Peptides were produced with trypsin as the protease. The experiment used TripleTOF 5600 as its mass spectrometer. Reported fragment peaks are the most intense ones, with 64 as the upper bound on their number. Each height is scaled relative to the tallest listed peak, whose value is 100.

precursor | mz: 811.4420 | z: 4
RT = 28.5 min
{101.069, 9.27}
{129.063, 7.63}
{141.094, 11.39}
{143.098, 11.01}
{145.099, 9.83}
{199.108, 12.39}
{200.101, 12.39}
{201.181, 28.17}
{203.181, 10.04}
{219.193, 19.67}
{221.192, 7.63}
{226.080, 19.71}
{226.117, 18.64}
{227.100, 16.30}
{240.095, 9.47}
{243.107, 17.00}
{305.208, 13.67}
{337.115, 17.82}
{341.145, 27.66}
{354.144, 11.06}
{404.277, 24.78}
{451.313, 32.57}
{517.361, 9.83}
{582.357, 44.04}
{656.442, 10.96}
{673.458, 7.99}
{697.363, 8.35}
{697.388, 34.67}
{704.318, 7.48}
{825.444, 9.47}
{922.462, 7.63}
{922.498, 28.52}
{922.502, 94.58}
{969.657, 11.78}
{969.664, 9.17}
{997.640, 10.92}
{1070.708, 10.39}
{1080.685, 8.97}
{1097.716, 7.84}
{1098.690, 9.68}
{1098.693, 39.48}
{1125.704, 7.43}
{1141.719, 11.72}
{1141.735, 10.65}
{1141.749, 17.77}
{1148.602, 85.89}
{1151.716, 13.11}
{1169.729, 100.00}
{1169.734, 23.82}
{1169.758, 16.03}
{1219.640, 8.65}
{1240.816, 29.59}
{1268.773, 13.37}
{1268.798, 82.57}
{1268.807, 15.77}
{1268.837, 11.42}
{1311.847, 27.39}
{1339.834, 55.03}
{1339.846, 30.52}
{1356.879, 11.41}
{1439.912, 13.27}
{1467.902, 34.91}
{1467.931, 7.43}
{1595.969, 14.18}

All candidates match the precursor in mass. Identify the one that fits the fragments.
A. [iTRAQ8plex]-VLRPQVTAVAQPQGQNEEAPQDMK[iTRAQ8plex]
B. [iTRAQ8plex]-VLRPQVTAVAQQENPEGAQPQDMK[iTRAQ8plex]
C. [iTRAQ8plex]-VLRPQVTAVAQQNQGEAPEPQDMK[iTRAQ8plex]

Choice C ([iTRAQ8plex]-VLRPQVTAVAQQNQGEAPEPQDMK[iTRAQ8plex]). The number of matched b and y ions is 14 for A, 15 for B and 17 for C.

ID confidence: 0.99
Labelled peaks:
m/z 199.11: internal PE-CO
m/z 200.10: internal AQ
m/z 226.12: internal PQ
m/z 227.10: internal PE
m/z 243.11: internal QN
m/z 341.15: internal PQD
m/z 404.28: b1
m/z 451.31: y1
m/z 517.36: b2
m/z 582.36: y2
m/z 656.44: b3-NH3
m/z 673.46: b3
m/z 697.39: y3
m/z 825.44: y4
m/z 922.50: y5
m/z 997.64: b6
m/z 1080.69: b7-H2O
m/z 1098.69: b7
m/z 1141.74: a8
m/z 1148.60: y7
m/z 1151.72: b8-H2O
m/z 1169.73: b8
m/z 1219.64: y8
m/z 1268.80: b9
m/z 1311.85: a10
m/z 1339.83: b10
m/z 1467.90: b11
m/z 1595.97: b12